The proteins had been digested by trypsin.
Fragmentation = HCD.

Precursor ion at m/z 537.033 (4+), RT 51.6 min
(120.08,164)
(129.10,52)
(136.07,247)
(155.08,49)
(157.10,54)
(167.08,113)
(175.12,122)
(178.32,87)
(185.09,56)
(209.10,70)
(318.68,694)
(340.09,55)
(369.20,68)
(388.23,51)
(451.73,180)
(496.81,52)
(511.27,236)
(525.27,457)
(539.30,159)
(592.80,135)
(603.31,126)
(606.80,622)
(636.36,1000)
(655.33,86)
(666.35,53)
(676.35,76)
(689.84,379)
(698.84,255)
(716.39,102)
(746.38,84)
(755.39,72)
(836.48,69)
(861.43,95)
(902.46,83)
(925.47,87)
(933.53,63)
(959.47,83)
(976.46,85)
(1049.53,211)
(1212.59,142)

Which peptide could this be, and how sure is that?
1) AHGRPTPAGGFYPSLPGLGHR 0.99

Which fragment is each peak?
y(1) at 175.12, y(3) at 369.20, y(5) at 539.30, y(6) at 636.36, y(6)^2 at 318.68, y(8) at 836.48, y(9) at 933.53, b(2) at 209.10, b(10) at 902.46, b(10)^2 at 451.73, b(11) at 1049.53, b(11)^2 at 525.27, b(12) at 1212.59, b(12)^2 at 606.80, b(13)^2 at 655.33, b(14)^2 at 698.84, b(15)^2 at 755.39, b(14)-H2O^2 at 689.84, b(15)-H2O^2 at 746.38, PG internal at 155.08, PS-CO internal at 157.10, PS-H2O internal at 167.08, PS internal at 185.09, immonium F at 120.08, immonium Y at 136.07

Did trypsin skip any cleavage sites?
It has none.

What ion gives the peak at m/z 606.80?
At m/z 606.80: b(12)^2, corresponding to the first 12 residues (AHGRPTPAGGFY), charge 2+.